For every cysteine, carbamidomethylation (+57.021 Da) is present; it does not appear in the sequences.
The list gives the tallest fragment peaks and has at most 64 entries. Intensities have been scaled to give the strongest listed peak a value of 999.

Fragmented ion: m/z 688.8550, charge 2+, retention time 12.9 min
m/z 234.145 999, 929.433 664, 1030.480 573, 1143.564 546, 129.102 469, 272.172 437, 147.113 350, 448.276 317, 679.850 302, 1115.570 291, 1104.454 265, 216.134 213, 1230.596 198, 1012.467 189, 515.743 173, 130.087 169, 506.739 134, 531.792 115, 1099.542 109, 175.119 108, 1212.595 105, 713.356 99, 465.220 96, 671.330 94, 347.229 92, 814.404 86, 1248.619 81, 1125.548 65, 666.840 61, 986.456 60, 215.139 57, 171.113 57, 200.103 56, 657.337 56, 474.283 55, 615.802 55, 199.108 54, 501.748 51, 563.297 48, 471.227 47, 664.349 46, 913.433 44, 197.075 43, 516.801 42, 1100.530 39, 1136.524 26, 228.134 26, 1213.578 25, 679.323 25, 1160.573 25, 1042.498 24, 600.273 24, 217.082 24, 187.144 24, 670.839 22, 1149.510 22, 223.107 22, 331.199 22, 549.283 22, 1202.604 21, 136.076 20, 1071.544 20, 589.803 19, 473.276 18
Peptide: AQDRELTDTISK, very strong, 99%
Molecular formula: C56H97N17O23; Bond coverage: 10 of 11; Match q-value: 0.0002
What each peak is:
129.102: y1-H2O
130.087: y1-NH3
147.113: y1
187.144: int(LT-CO)
200.103: b2
215.139: int(LT)
216.134: y2-H2O
217.082: int(TD)
234.145: y2
347.229: y3
448.276: y4
465.220: b8^2+
471.227: b4
506.739: b9-H2O^2+
515.743: b9^2+
531.792: y9^2+
600.273: b5
615.802: b11^2+
664.349: y6
679.850: precursor-H2O^2+
713.356: b6
814.404: b7
929.433: b8
1012.467: b9-H2O
1030.480: b9
1115.570: a10
1125.548: b10-H2O
1143.564: b10
1160.573: y10-NH3
1202.604: a11
1212.595: b11-H2O
1213.578: b11-NH3
1230.596: b11

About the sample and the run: Enzyme used for proteolysis: trypsin. Fragmentation: HCD.